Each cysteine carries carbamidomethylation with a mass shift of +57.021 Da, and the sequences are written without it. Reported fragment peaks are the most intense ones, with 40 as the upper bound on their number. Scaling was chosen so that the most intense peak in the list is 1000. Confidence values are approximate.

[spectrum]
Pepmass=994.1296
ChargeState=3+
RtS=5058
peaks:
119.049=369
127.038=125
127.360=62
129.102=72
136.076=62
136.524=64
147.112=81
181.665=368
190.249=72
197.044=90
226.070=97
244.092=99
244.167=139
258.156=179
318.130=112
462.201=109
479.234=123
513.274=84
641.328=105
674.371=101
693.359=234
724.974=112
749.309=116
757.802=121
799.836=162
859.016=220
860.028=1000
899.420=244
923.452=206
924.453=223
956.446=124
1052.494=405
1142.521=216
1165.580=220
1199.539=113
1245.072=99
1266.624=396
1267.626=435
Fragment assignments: 147.112: y_1+ +K, 479.234: y_4+ +NSM, 693.359: y_6+ +TL, 923.452: y_8+ +TE, 1052.494: y_9+ +E, 1165.580: y_10+ +I, 1266.624: y_11+ +T, 258.156: b_2+ +RT, 513.274: b_5+ +PAS, 641.328: b_6+ +Q, 899.420: b_8+ +EE, 956.446: b_9+ +G, 1142.521: b_11+ +GE, 1199.539: b_12+ +G, 129.102: y_1-H2O+, 462.201: y_4-NH3+, 749.309: b_15-NH3++, 799.836: b_16-NH3++, 244.092: int(EGG), 924.453: y_8+ iso1, 1267.626: y_11+ iso1
Putative peptide: RTPASQEEGGEGGEETVTIETETLNSMK - 99%
Bonds covered: 14 of 27
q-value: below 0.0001
Protein match: Chaperone protein HtpG (htpG, P9WMJ7)
Location: 221-248
Organism: Mycobacterium tuberculosis
Precursor neutral mass: 2979.367 Da

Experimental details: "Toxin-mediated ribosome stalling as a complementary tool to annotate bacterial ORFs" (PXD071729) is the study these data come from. Species sampled: Mycobacterium tuberculosis H37Rv. Proteins were digested with trypsin. The instrument in this experiment was Orbitrap Eclipse.